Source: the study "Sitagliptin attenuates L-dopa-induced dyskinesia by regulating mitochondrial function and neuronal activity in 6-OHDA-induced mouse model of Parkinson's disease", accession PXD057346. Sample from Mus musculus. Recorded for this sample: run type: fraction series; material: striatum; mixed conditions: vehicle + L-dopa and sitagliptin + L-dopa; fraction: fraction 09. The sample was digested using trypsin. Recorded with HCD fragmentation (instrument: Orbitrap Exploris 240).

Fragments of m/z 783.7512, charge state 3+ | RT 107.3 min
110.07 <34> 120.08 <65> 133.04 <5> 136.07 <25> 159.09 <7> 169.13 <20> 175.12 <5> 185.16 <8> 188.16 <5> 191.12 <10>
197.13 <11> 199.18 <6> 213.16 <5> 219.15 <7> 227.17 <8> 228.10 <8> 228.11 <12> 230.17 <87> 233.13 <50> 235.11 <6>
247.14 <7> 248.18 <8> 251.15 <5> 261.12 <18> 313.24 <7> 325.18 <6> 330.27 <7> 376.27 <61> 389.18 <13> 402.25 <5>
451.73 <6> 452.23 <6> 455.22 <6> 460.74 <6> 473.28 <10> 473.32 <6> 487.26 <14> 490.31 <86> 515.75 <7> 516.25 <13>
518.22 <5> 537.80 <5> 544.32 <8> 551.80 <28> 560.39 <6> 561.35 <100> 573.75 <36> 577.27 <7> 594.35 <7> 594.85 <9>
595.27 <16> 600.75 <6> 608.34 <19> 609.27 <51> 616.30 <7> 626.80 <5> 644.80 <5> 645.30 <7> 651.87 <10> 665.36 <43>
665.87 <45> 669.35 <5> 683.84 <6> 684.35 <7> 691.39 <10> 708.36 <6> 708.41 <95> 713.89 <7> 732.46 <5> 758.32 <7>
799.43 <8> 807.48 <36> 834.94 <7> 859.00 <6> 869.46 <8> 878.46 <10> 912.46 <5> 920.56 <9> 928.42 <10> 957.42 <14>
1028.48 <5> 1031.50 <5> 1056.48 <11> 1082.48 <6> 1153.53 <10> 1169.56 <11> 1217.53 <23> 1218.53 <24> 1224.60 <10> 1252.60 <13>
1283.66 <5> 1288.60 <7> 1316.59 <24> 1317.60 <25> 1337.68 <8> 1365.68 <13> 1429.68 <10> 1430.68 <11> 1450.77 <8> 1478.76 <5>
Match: M(ox)LQEDELRDAVLLVFANK(tmt)
Confidence: 0.99
Molecular formula: C101[13C]4H174N25[15N]O32S
Monoisotopic mass: 2348.2613 Da
Precursor mass error: -12.5 ppm
Explained intensity: 61%
Bond coverage: 13 of 17
From protein: ADP-ribosylation factor 5 (Arf5, P84084)
Species: Mus musculus
Precursor neutral mass: 2348.232 Da
Order not fixed by the main ion series: M1-L2, E6-D9
Explained peaks: y(3) (561.35), y(4) (708.41), whole tag (230.17), y(2) (490.31), immonium F (120.08), y(1) (376.27), b(10)++ (609.27), a(2) (233.13), b(9)++ (573.75), y(5) (807.48), b(11) 13C (1317.60), b(11) (1316.59), b(10) 13C (1218.53), b(10) (1217.53), b(2) (261.12), b(11)-CH4SO (1252.60), b(12)-CH4SO (1365.68), b(3) (389.18), b(2)-CH4SO (197.13), b(12) 13C (1430.68), y(4)-NH3 (691.39), y(2)-NH3 (473.28), b(12) (1429.68), b(10)-CH4SO (1153.53), y(6) (920.56), LL internal (227.17), y(3)-NH3 (544.32), VL-CO internal (185.16), a(11) (1288.60), VF-CO internal (219.15), VF internal (247.14), b(10)-NH3++ (600.75), LL-CO internal (199.18), b(3)-CH4SO (325.18), y(13)++ (859.00), b(4) (518.22), b(13)-CH4SO (1478.76), VL internal (213.16)